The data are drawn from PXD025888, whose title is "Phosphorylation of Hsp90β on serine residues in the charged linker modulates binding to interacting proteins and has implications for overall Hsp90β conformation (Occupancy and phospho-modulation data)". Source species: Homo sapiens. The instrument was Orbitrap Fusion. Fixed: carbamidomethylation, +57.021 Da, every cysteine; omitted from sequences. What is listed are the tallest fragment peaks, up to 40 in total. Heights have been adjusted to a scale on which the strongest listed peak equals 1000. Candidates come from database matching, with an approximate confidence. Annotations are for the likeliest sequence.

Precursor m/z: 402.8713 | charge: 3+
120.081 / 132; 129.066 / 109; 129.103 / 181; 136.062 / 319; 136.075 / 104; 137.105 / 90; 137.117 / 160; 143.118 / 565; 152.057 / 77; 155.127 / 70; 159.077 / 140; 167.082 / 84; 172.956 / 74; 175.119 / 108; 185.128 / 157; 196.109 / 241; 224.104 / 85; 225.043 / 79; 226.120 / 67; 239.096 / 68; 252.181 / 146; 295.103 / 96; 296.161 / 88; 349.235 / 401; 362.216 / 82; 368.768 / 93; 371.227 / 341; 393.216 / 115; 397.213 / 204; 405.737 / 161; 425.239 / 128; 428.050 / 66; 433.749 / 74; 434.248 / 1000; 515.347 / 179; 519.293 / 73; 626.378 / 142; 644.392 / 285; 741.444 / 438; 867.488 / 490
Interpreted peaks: 129.066 -> b2; 137.117 -> y1-H2O; 155.127 -> y1; 175.119 -> y3++; 252.181 -> y2; 296.161 -> int ER[Label:13C(6)15N(4)]; 349.235 -> y3; 362.216 -> y6-H2O++; 371.227 -> y6++; 393.216 -> int PER[Label:13C(6)15N(4)]; 405.737 -> y7-H3PO4++; 434.248 -> y8-H3PO4++; 515.347 -> y4; 519.293 -> y10-H3PO4++; 626.378 -> y5-H2O; 644.392 -> y5; 741.444 -> y6; 867.488 -> y8-H3PO4
Interpretation: AGLGS[Phospho]PER[Label:13C(6)15N(4)]PPK[Label:13C(6)15N(2)] (very high)
Mass error: -0.3 ppm
Protein match: Coiled-coil domain-containing protein 86 (CCDC86, Q9H6F5)
Taxon: Homo sapiens